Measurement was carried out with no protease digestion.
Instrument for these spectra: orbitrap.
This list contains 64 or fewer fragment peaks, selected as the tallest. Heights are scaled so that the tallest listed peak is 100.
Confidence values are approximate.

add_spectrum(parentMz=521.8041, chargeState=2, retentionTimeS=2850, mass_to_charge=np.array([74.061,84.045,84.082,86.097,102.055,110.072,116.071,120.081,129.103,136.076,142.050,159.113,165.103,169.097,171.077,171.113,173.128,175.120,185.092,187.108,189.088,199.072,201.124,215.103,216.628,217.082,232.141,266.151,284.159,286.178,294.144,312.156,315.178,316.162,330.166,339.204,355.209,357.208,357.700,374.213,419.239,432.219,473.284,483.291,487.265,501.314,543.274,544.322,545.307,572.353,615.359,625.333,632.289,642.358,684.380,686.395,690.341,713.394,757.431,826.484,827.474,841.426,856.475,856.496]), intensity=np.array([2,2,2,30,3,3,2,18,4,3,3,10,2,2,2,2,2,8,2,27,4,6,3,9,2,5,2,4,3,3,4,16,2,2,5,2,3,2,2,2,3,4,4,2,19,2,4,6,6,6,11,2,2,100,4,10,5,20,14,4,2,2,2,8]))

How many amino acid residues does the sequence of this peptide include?
12 amino acid residues.

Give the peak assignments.
  175.120 y1 +R
  232.141 y2 +G
  374.213 y4 +AA
  473.284 y5 +V
  544.322 y6 +A
  615.359 y7 +A
  686.395 y8 +A
  757.431 y9 +A
  856.496 y10 +V
  187.108 b2 +SV
  286.178 b3 +V
  357.208 b4 +A
  169.097 b2-H2O
  339.204 b4-H2O
  159.113 a2

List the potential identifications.
#1 SVVAAAAVAAGR, probability 99%

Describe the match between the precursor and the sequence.
By calculation the m/z is 521.8038, which means an error of +0.5 ppm.

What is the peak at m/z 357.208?
The m/z 357.208 peak is b4, meaning the first 4 residues (SVVA), charge 1+.

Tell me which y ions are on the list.
y1, y2, y4, y5, y6, y7, y8, y9 and y10.

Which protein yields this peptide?
IQ motif and SEC7 domain-containing protein 3 (IQSEC3, Q9UPP2), residues 222 to 233.